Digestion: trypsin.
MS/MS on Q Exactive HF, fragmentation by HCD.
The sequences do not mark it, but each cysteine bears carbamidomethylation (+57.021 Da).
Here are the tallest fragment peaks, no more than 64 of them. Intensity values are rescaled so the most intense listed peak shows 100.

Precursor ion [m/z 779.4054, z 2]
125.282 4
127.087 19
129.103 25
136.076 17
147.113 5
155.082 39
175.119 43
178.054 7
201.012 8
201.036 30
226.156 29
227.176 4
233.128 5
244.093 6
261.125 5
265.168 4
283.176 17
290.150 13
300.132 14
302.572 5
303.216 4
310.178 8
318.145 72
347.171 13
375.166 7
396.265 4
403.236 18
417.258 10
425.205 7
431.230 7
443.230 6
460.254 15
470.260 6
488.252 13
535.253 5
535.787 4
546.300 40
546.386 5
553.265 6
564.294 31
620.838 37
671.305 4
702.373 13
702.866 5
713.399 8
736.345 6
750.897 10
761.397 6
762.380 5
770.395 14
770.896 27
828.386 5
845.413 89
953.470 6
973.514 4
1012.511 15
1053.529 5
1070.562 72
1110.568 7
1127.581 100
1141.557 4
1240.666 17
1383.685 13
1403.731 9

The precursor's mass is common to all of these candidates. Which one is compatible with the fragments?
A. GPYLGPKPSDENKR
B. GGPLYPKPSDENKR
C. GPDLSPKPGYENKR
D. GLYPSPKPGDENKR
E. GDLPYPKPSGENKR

A, which is GPYLGPKPSDENKR. b and y ions matched in the spectrum: 23 for A, 14 for B, 11 for C, 11 for D and 8 for E.

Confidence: 99%
Identified fragments: 127.09 = a2, 136.08 = imm Y, 155.08 = b2, 175.12 = y1, 226.16 = PK internal, 233.13 = PY-CO internal, 244.09 = EN internal, 261.13 = PY internal, 283.18 = GPK internal, 290.15 = a3, 300.13 = b3-H2O, 303.22 = y2, 318.15 = b3, 396.27 = LGPK internal, 403.24 = a4, 417.26 = y3, 431.23 = b4, 460.25 = a5, 488.25 = b5, 535.79 = y9 2+, 546.30 = y4, 564.29 = y10 2+, 620.84 = y11 2+, 671.31 = PSDENK internal, 702.37 = y12 2+, 713.40 = b7, 750.90 = y13 2+, 770.40 = prec-H2O 2+, 770.90 = prec-NH3 2+, 828.39 = y7-NH3, 845.41 = y7, 973.51 = y8, 1012.51 = b10, 1053.53 = y9-NH3, 1070.56 = y9, 1127.58 = y10, 1141.56 = b11, 1240.67 = y11, 1383.69 = b13, 1403.73 = y12